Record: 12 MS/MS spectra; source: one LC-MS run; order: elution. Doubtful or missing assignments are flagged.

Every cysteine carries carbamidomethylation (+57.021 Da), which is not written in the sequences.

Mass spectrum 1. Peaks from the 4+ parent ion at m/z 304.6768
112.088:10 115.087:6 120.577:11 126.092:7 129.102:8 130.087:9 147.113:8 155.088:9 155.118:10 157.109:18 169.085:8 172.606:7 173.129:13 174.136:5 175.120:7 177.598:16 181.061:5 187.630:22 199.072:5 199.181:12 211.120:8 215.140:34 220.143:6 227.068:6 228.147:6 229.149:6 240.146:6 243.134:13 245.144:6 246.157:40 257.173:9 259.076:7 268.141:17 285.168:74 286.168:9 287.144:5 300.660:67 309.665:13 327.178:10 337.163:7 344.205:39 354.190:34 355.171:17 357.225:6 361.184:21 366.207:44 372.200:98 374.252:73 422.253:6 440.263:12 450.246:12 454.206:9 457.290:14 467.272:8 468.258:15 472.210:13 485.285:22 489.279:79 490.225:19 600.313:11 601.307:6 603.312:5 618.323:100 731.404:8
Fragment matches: y1 (147.113), y3 (374.252), y3++ (187.630), y4 (489.279), y4++ (245.144), y5 (618.323), y5++ (309.665), y6 (731.404), y6++ (366.207), b2 (285.168), b3 (372.200), b4 (485.285), y1-H2O (129.102), y1-NH3 (130.087), y3-NH3 (357.225), y5-H2O (600.313), y5-H2O++ (300.660), b2-NH3 (268.141), b3-H2O (354.190), b3-NH3 (355.171), b3-H2O++ (177.598), b4-H2O (467.272), b4-NH3 (468.258), a2 (257.173), a3 (344.205), a4 (457.290), int(IE-CO) (215.140), int(AR) (228.147), int(IE) (243.134), R-NH3 immonium (112.088)
What it could be: {"RQSLIEDARK": "near certain, 99%"}
Monoisotopic mass: 1214.6731 Da
Bond coverage: 7 of 9
From protein: Tyrosine 3-monooxygenase (TH, P07101)
Protein's organism: Homo sapiens
Measured neutral mass: 1214.678 Da

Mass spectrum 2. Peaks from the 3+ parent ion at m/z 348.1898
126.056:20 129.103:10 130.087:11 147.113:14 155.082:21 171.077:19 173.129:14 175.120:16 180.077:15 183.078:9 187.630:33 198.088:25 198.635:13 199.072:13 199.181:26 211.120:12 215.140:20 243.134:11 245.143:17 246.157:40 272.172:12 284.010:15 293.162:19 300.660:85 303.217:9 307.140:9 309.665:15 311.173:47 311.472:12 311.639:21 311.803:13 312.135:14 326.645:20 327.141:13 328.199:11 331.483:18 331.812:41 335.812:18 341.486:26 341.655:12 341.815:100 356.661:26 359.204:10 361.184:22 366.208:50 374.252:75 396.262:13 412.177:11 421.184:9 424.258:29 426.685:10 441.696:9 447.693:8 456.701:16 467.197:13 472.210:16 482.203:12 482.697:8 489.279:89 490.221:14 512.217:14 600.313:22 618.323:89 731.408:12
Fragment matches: y1 (147.113), y2 (303.217), y3 (374.252), y3++ (187.630), y4 (489.279), y4++ (245.143), y5 (618.323), y5++ (309.665), y6 (731.408), y6++ (366.208), b2 (199.072), y1-H2O (129.103), y1-NH3 (130.087), y5-H2O (600.313), y5-H2O++ (300.660), a2 (171.077)
What it could be: {"(-17.03)-QSLIEDARK": "near certain, 99%"}
Monoisotopic mass: 1041.5455 Da
Bond coverage: 7 of 8
From protein: Tyrosine 3-monooxygenase (TH, P07101)
Protein's organism: Homo sapiens
Measured neutral mass: 1041.548 Da

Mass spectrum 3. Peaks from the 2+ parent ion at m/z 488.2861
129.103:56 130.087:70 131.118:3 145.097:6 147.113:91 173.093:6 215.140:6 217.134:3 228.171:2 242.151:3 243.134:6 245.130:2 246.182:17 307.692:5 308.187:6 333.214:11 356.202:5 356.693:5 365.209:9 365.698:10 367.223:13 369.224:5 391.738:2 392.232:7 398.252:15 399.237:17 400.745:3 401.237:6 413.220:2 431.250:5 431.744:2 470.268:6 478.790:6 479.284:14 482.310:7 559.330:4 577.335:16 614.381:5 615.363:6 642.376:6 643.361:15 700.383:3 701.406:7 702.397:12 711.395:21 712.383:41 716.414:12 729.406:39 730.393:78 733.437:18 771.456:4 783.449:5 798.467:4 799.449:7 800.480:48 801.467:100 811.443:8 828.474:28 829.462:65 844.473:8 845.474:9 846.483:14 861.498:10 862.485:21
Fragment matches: y1 (147.113), y2 (246.182), y3 (333.214), y5 (577.335), y6 (733.437), y6++ (367.223), y7 (862.485), y7++ (431.744), b2 (243.134), b3 (399.237), b5 (643.361), b6 (730.393), b6++ (365.698), b7 (829.462), y1-H2O (129.103), y1-NH3 (130.087), y2-H2O (228.171), y5-H2O (559.330), y6-NH3 (716.414), y7-H2O (844.473), b6-H2O (712.383), b6-H2O++ (356.693), b7-H2O (811.443), a2 (215.140), a5 (615.363), a6 (702.397), a7 (801.467), parent-H2O++ (479.284), int(PF-CO) (217.134), int(PF) (245.130)
What it could be: {"IQ(+0.98)RPFSVK": "near certain, 98%"}
Monoisotopic mass: 974.5549 Da
Bond coverage: 6 of 7
From protein: Tyrosine 3-monooxygenase (TH, P07101)
Protein's organism: Homo sapiens
Measured neutral mass: 974.558 Da

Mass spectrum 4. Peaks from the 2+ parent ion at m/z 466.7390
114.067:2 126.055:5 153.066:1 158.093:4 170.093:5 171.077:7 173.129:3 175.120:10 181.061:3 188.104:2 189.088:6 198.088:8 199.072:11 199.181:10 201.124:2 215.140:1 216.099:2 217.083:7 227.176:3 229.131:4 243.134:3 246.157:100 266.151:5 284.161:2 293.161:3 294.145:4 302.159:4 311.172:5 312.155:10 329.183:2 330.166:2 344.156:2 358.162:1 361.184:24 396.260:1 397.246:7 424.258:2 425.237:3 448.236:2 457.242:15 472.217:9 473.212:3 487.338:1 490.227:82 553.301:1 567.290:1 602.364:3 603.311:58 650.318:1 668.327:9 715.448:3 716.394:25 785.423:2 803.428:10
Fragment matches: y1 (175.120), y2 (246.157), y3 (361.184), y4 (490.227), y5 (603.311), y5++ (302.159), y6 (716.394), y7 (803.428), b2 (216.099), b3 (329.183), y1-NH3 (158.093), y2-NH3 (229.131), y3-NH3 (344.156), y4-H2O (472.217), y7-H2O (785.423), b2-H2O (198.088), b2-NH3 (199.072), b3-H2O (311.172), b3-NH3 (312.155), b4-H2O (424.258), b4-NH3 (425.237), b5-H2O (553.301), b6-H2O (668.327), a2 (188.104), parent-H2O++ (457.242), int(SL-CO) (173.129), int(LI-CO) (199.181), int(SL) (201.124), int(IE-CO) (215.140), int(LI) (227.176), int(IE) (243.134), int(IED) (358.162)
What it could be: {"QSLIEDAR at M+1": "very likely, 85%", "another sequence or form": "long shot, 15%"}
Monoisotopic mass: 930.4771 Da
Bond coverage: 7 of 7
From protein: Tyrosine 3-monooxygenase (TH, P07101)
Protein's organism: Homo sapiens
Measured neutral mass: 931.463 Da (M+1 peak)

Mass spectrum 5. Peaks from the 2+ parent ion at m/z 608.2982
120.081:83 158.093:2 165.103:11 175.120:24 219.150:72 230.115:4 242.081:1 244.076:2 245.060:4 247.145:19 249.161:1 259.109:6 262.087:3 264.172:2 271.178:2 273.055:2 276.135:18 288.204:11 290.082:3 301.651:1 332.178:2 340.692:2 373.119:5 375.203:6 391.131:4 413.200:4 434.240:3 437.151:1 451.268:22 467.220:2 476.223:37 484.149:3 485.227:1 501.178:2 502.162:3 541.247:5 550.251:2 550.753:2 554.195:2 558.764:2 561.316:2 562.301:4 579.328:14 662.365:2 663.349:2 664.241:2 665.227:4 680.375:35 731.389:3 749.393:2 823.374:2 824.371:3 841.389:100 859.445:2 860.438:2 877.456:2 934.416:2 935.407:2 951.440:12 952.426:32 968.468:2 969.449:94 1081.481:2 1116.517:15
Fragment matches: y1 (175.120), y2 (288.204), y3 (451.268), y4 (579.328), y5 (680.375), y5++ (340.692), y7 (969.449), y7++ (485.227), y8 (1116.517), y8++ (558.764), b2 (247.145), y1-NH3 (158.093), y2-NH3 (271.178), y3-NH3 (434.240), y4-H2O (561.316), y4-NH3 (562.301), y5-H2O (662.365), y5-NH3 (663.349), y5-NH3++ (332.178), y6-NH3 (823.374), y7-H2O (951.440), y7-NH3 (952.426), y7-H2O++ (476.223), y8-NH3++ (550.251), a2 (219.150), int(TQ) (230.115), int(CT-H2O) (244.076), int(CT) (262.087), int(Q(+0.98)C) (290.082), int(Q(+0.98)CT-H2O) (373.119), int(Q(+0.98)CT) (391.131), int(FQ(+0.98)C) (437.151), F immonium (120.081), y8-NH3++ 13C (550.753)
What it could be: {"VFQ(+0.98)CTQYIR": "very likely, 90%", "VFQCTQ(+0.98)YIR": "long shot, 10%"}
The fragments leave the site open.
Monoisotopic mass: 1214.5754 Da
Bond coverage: 7 of 8
From protein: Tyrosine 3-monooxygenase (TH, P07101)
Protein's organism: Homo sapiens
Measured neutral mass: 1214.582 Da

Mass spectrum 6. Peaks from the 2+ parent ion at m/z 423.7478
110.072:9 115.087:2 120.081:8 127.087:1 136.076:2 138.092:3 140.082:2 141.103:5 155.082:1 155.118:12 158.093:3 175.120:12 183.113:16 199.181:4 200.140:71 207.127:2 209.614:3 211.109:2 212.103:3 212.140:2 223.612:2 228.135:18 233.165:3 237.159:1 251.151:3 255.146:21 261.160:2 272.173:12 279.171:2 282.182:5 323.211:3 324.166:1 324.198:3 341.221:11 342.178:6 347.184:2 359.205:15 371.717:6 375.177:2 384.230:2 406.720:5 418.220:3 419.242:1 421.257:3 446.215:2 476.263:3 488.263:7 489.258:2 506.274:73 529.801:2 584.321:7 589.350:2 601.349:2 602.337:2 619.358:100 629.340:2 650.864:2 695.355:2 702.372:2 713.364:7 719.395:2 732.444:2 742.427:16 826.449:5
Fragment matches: y1 (175.120), y2 (272.173), y3 (359.205), y4 (506.274), y5 (619.358), y6 (732.444), b2 (228.135), b3 (341.221), y1-NH3 (158.093), y2-NH3 (255.146), y3-NH3 (342.178), y4-H2O (488.263), y5-H2O (601.349), y5-NH3 (602.337), b3-H2O (323.211), a2 (200.140), int(LF-CO) (233.165), int(LF) (261.160), F immonium (120.081)
What it could be: {"(+43.01)-ALLFSPR": "near certain, 99%"}
Monoisotopic mass: 845.4759 Da
Bond coverage: 6 of 6
From protein: Putative heat shock protein HSP 90-beta-3 (HSP90AB3P, Q58FF7)
Protein's organism: Homo sapiens
Measured neutral mass: 845.481 Da

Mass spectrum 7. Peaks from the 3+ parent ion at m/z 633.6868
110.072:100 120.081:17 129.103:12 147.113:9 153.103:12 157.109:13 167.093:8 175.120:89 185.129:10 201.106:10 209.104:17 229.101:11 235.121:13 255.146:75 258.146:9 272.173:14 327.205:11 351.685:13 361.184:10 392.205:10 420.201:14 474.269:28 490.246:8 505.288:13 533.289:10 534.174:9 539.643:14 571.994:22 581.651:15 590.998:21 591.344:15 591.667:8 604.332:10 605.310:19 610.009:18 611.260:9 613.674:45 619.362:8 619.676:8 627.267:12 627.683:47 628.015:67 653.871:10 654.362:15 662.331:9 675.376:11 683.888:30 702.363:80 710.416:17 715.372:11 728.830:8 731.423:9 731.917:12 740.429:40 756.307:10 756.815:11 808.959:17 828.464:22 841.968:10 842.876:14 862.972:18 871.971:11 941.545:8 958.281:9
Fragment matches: y1 (175.120), y9++ (619.362), y10++ (683.888), y11++ (740.429), y12++ (808.959), y13+++ (571.994), y14+++ (590.998), y15+++ (610.009), b5 (420.201), b6 (533.289), b7 (662.331), b15++ (862.972), y1-H2O (157.109), y10-NH3++ (675.376), y11-H2O++ (731.423), y11-NH3++ (731.917), b11-H2O++ (605.310), a5 (392.205), a6 (505.288), parent-H2O+++ (627.683), parent-NH3+++ (628.015), int(PH) (235.121), H immonium (110.072), F immonium (120.081)
What it could be: {"AGGPHLEYFVRLEVRR": "very likely, 90%"}
Monoisotopic mass: 1898.0275 Da
Bond coverage: 8 of 15
From protein: Tyrosine 3-monooxygenase (TH, P07101)
Protein's organism: Homo sapiens
Measured neutral mass: 1898.039 Da

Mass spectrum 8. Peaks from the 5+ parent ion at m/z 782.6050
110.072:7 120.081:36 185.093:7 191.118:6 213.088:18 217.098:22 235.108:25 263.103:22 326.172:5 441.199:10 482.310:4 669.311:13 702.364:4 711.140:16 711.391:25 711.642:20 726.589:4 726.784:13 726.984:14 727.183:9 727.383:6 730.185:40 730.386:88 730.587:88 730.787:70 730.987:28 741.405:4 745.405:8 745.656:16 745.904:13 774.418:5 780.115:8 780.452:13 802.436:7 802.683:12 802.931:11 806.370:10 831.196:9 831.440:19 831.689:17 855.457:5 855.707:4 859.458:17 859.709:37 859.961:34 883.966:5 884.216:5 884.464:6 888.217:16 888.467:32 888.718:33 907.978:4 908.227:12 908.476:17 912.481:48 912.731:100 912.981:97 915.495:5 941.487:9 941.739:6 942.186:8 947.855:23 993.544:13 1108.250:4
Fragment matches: y18+++ (780.115), y22+++ (915.495), y23+++ (947.855), y24+++ (993.544), y30^5 (730.185), b2 (263.103), y7-H2O (908.476), a2 (235.108), H immonium (110.072), F immonium (120.081), y30^5 13C (730.386), y30^5 13C2 (730.587), y30^5 13C3 (730.787), y18+++ 13C (780.452)
What it could be: {"FDPDLDLDHPGFSDQVYRQRRKLIAEIAFQYR": "toss-up, 60%", "another sequence or form": "toss-up, 40%"}
Measured neutral mass: 3907.989 Da

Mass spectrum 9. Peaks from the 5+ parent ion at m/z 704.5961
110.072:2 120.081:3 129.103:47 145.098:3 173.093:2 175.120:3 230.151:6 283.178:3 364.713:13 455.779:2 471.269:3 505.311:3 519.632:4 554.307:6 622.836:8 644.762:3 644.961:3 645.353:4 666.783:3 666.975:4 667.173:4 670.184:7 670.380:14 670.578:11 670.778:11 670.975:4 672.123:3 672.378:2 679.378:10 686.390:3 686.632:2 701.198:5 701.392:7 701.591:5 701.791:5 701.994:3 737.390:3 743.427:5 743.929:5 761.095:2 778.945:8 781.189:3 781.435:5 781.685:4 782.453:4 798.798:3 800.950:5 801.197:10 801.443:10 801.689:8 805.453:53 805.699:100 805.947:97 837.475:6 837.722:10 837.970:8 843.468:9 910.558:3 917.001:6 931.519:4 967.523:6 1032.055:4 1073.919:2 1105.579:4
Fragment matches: y1 (175.120), y4 (471.269), y6++ (364.713), y9++ (554.307), y10++ (622.836), y11++ (679.378), y12++ (743.427), y13++ (778.945), y13+++ (519.632), y14++ (843.468), y15++ (917.001), y16++ (967.523), y16+++ (645.353), y17++ (1032.055), y18++ (1105.579), y18+++ (737.390), b2 (173.093), y11-H2O++ (670.380), b3-H2O (283.178), a2 (145.098), H immonium (110.072), F immonium (120.081), y12++ 13C (743.929)
What it could be: {"ATKPSALSRAVKVFETFEAKIHHLETRPAQR": "very likely, 90%"}
Monoisotopic mass: 3517.9270 Da
Bond coverage: 14 of 30
From protein: Tyrosine 3-monooxygenase (TH, P07101)
Protein's organism: Homo sapiens
Measured neutral mass: 3517.944 Da

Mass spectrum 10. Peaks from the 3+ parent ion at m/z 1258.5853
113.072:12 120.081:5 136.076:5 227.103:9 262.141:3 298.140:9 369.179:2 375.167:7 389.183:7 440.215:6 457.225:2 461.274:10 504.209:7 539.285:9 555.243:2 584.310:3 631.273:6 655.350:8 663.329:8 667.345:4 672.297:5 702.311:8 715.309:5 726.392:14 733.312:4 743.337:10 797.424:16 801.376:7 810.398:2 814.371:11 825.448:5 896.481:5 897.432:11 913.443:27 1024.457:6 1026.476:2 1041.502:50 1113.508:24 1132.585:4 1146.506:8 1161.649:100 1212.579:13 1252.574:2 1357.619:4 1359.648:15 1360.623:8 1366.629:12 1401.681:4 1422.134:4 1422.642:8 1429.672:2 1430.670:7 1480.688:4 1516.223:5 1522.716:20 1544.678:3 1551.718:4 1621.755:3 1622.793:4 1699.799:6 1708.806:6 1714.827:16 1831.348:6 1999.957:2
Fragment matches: y2 (262.141), y4 (461.274), y6 (663.329), y7 (810.398), y8 (897.432), y9 (1026.476), y10 (1113.508), y11 (1212.579), y12 (1359.648), y13 (1522.716), y14 (1621.755), y15 (1708.806), y17 (1999.957), y23++ (1366.629), y30++ (1699.799), b13 (1430.670), y8-H2O++ (440.215), y23-H2O++ (1357.619), y24-NH3++ (1422.134), parent-H2O+++ (1252.574), int(PEA) (298.140), int(PEAA) (369.179), int(QPY) (389.183), int(PYQD) (504.209), int(PEAAAV) (539.285), int(PYQDQT) (733.312), F immonium (120.081), Y immonium (136.076), y24-NH3++ 13C (1422.642)
What it could be: {"(+42.01)-AFDPEAAAVQPYQDQTYQSVYFVSESFSDAKDK": "near certain, 99%"}
Monoisotopic mass: 3772.7057 Da
Bond coverage: 16 of 32
From protein: Tyrosine 3-monooxygenase (TH, P07101)
Protein's organism: Homo sapiens
Measured neutral mass: 3772.734 Da

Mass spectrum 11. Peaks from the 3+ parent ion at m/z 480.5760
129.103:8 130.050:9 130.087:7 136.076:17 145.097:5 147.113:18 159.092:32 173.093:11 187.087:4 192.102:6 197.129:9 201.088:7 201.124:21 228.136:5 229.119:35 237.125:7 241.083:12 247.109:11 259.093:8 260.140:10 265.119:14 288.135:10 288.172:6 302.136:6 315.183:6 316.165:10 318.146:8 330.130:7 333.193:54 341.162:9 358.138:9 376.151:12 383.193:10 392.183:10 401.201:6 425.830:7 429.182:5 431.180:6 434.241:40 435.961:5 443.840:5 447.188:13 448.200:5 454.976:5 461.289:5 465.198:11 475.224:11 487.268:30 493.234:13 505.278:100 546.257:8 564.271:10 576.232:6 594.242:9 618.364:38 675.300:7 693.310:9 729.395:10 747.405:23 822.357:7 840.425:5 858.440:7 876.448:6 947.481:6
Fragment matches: y1 (147.113), y2 (333.193), y3 (434.241), y4 (505.278), y5 (618.364), y6 (747.405), y7 (876.448), y8 (947.481), b2 (229.119), b3 (392.183), b4 (493.234), b5 (564.271), b6 (693.310), b7 (822.357), y1-H2O (129.103), y1-NH3 (130.087), y2-H2O (315.183), y2-NH3 (316.165), y4-H2O (487.268), y6-H2O (729.395), y7-H2O (858.440), b4-H2O (475.224), b5-H2O (546.257), b6-H2O (675.300), a2 (201.124), int(TA-CO) (145.097), int(TA) (173.093), int(AE) (201.088), int(YT-CO) (237.125), int(EE-H2O) (241.083), int(YT-H2O) (247.109), int(EE) (259.093), int(TW-CO) (260.140), int(YT) (265.119), int(TW) (288.135), int(TAE) (302.136), int(AEE) (330.130), int(TAEE) (431.180), int(EYTA) (465.198), Y immonium (136.076), W immonium (159.092)
What it could be: {"VEYTAEEIATWK": "near certain, 99%"}
Monoisotopic mass: 1438.6980 Da
Bond coverage: 10 of 11
From protein: Tyrosine 3-monooxygenase (TH, P07101)
Protein's organism: Homo sapiens
Measured neutral mass: 1438.706 Da

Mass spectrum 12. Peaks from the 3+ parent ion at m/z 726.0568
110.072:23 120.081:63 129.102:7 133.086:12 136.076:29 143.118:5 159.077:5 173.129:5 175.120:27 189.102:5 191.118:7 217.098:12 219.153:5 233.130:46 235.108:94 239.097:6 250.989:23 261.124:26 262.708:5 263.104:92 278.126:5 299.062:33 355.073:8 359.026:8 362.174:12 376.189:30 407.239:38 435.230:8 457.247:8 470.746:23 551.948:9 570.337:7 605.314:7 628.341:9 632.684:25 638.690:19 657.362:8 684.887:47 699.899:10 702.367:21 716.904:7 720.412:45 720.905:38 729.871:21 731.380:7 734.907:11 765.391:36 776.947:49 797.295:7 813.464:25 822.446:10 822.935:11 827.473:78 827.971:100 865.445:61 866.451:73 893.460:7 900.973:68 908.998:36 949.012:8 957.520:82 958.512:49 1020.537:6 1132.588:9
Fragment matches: y1 (175.120), y7 (813.464), y7++ (407.239), y11++ (628.341), y12++ (684.887), y13++ (720.412), y14++ (776.947), y15++ (827.473), y16++ (908.998), y17++ (957.520), y17+++ (638.690), b2 (263.104), y17-NH3++ (949.012), a2 (235.108), int(PY-CO) (233.130), int(PY) (261.124), int(PYT) (362.174), F immonium (120.081), Y immonium (136.076), y15++ 13C (827.971)
What it could be: {"FDPYTLAIDVLDSPQAVRR": "near certain, 99%"}
Monoisotopic mass: 2175.1324 Da
Bond coverage: 9 of 18
From protein: Tyrosine 3-monooxygenase (TH, P07101)
Protein's organism: Homo sapiens
Measured neutral mass: 2175.149 Da

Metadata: The sample comes from Homo sapiens. Protease for the digest: trypsin. The technique used to fragment the peptides was HCD.